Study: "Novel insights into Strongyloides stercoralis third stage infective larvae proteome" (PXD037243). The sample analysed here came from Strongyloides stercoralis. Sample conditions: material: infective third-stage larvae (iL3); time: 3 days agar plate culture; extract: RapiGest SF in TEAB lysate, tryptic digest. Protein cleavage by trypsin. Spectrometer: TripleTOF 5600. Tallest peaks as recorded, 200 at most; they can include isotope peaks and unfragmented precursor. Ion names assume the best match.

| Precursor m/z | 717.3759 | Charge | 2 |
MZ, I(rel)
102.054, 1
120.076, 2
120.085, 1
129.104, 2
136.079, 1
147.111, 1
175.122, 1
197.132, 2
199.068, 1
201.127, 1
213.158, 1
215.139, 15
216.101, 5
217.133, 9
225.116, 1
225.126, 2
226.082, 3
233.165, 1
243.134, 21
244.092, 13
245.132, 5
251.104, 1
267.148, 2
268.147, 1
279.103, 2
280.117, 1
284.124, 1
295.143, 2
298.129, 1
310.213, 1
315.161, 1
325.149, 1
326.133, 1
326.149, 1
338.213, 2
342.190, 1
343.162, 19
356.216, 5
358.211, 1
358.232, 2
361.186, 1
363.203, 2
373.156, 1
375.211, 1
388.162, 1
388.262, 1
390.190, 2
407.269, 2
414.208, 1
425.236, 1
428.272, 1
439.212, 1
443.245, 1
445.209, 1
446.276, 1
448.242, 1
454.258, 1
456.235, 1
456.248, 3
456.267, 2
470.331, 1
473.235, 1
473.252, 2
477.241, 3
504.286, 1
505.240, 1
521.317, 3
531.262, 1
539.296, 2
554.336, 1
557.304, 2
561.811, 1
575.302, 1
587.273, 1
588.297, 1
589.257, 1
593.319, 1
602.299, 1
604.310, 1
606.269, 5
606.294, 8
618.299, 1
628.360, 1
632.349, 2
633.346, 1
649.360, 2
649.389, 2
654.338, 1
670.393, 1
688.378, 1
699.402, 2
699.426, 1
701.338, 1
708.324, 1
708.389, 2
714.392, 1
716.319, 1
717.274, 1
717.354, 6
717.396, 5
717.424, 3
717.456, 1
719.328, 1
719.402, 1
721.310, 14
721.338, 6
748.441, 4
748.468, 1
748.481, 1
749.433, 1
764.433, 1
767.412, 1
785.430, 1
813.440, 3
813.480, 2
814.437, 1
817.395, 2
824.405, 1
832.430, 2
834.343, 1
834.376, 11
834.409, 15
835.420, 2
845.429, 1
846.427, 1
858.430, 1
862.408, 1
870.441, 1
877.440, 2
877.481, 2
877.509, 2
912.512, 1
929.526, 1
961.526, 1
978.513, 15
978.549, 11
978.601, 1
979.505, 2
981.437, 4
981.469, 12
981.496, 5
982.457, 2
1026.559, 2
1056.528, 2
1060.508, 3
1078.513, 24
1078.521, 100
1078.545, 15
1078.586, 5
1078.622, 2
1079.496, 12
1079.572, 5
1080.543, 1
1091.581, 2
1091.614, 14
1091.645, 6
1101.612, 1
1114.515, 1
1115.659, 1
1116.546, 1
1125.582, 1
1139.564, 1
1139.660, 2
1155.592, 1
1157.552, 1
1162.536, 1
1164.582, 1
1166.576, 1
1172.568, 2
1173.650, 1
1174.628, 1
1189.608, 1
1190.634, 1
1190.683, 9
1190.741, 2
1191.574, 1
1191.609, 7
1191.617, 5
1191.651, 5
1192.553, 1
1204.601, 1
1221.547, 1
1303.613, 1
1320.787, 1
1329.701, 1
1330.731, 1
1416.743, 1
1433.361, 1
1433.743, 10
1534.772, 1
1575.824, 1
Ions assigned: y1+ +R at 175.122, y3+ +ST at 363.203, y4+ +N at 477.241, y5+ +E at 606.294, y6+ +D at 721.310, y7+ +L at 834.409, y8+ +F at 981.469, y9+ +P at 1078.513, y10+ +L at 1191.609, b2+ +EL at 243.134, b3+ +L at 356.216, y5-NH3+ at 589.257, y9-H2O+ at 1060.508, y9-NH3++ at 531.262, b2-H2O+ at 225.126, b3-H2O+ at 338.213, a1+ at 102.054, a2+ at 215.139, parent+ at 1433.743, y7+ 13C at 835.420
Likeliest peptide: ELLPFLDENSTR, probability 0.99
Modifications: none
Molecular formula: C63H100N16O22
Theoretical neutral mass: 1432.7198 Da
Precursor mass error: +12.2 ppm
Cleavages seen: 9 of 11
Order not shown by the fragments: E1-L2, S10-T11